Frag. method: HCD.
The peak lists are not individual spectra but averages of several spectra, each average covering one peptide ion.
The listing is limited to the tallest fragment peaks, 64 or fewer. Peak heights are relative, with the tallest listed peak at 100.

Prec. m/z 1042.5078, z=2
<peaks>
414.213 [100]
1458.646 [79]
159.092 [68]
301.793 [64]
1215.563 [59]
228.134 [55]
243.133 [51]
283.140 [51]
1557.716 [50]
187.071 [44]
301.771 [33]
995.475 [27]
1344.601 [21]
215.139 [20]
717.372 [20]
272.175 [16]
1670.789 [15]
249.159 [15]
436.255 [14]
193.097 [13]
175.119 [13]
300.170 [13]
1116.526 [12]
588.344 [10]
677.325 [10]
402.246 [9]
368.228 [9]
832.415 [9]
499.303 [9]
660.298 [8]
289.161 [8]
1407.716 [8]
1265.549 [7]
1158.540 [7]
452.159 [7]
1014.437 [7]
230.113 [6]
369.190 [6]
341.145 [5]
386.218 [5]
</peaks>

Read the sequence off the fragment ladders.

The precursor has m/z 1042.5078 and charge 2+, which gives a neutral mass of 2083.001 Da.

In the y series, reading runs from the C-terminus and begins at water plus a proton (19.018):
y1 175.119: +156.101 = R
y2 289.161: +114.042 = N
y3 402.246: +113.085 = L/I
y ion 588.344: +186.098 = a gap consistent with W, or S + V
y ion 832.415: +244.071 = a gap consistent with D + E, or M(+15.99) + P
y ion 995.475: +163.060 = Y
y ion 1158.540: +163.065 = Y
y ion 1215.563: +57.023 = G
y ion 1344.601: +129.038 = E
y ion 1458.646: +114.045 = N
y ion 1557.716: +99.070 = V
y ion 1670.789: +113.073 = L/I
Gap from the last y ion to MH+: 413.22 = a gap (residues unknown)

Start at 1.007 (a proton) and follow the b series from the N-terminus:
b2 228.134: +227.127 = a gap consistent with A + R, or L/I + N, or Q + V
b3 414.213: +186.079 = W

The steps fix [227.127 Da]WLVNEGYY[244.071 Da][186.098 Da]LNR, where a mass stands for residues that they leave open. I and L are not distinguished.

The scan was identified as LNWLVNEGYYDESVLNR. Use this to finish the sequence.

227.127 Da is LN, whose residues add up to 227.127.
244.071 Da is DE, whose residues add up to 244.070.
186.098 Da is SV, whose residues add up to 186.100.
The peptide's calculated mass is 2083.001 Da.

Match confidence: firm, 99%
Fragment annotation: 175.119 y(1), 289.161 y(2), 402.246 y(3), 588.344 y(5), 832.415 y(7), 995.475 y(8), 1158.540 y(9), 1215.563 y(10), 1344.601 y(11), 1458.646 y(12), 1557.716 y(13), 1670.789 y(14), 228.134 b(2), 414.213 b(3), 386.218 a(3), 187.071 internal EG, 272.175 internal WL-CO, 300.170 internal WL, 159.092 immonium W